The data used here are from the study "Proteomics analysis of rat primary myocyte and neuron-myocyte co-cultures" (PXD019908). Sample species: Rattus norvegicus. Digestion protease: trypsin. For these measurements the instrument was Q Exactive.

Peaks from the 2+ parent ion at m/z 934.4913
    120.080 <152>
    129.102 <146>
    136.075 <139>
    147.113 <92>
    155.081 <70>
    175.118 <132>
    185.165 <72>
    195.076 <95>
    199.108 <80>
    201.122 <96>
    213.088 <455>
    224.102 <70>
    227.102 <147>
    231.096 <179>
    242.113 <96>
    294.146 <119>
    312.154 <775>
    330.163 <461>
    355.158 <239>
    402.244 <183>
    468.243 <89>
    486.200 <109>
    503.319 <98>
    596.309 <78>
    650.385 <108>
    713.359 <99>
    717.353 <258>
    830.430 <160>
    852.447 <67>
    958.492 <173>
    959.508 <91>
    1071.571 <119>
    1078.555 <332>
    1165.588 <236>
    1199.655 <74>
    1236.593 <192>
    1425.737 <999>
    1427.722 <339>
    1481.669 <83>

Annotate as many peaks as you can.
175.118: y_1
199.108: PE-CO internal
201.122: TV internal
213.088: b_2-H2O
227.102: PE internal
231.096: b_2
312.154: b_3-H2O
330.163: b_3
355.158: PEQ internal
402.244: y_3
468.243: IPEQ internal
713.359: y_12++
717.353: y_6
830.430: y_7
958.492: y_8
1071.571: y_9
1425.737: y_12

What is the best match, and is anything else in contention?
1) ETVIPEQLQIAEDNLR (confidence 0.99)
Apparently also in the isolation window: GPSFNMASPESDFGVSLK [z=2] - y_1 147.113, b_2 155.081, b_3 242.113, y_5 503.319, y_6 650.385, y_8 852.447